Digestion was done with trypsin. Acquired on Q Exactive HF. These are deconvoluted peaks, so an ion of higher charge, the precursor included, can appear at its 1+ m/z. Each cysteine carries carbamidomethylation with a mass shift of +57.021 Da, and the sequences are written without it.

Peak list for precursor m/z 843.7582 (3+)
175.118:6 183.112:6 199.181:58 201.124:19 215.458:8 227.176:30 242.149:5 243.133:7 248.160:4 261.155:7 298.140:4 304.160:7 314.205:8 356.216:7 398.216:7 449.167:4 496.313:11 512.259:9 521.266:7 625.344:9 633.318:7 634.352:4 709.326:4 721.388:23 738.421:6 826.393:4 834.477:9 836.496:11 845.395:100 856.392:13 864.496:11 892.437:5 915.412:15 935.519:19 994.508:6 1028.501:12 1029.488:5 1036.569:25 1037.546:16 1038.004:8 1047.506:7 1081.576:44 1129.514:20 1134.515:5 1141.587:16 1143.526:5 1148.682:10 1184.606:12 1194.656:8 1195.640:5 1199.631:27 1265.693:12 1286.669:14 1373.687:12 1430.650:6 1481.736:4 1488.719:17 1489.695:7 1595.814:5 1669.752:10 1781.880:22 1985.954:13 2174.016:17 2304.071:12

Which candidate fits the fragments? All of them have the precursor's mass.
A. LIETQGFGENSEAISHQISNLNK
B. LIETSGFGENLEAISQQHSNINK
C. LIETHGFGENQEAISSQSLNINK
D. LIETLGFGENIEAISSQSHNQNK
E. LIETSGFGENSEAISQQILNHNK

Choice E, LIETSGFGENSEAISQQILNHNK. b and y ions with a match: 5 for A, 7 for B, 4 for C, 5 for D and 14 for E.

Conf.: 0.99
Peaks accounted for: 199.181 a2, 227.176 b2, 261.155 y2, 356.216 b3, 398.216 y3, 512.259 y4, 625.344 y5, 721.388 y6-NH3, 738.421 y6, 1028.501 y19-NH3²⁺, 1081.576 y9, 1143.526 y21-NH3²⁺, 1194.656 y10, 1265.693 y11, 1595.814 y14, 1781.880 y16, 1985.954 y18, 2174.016 y20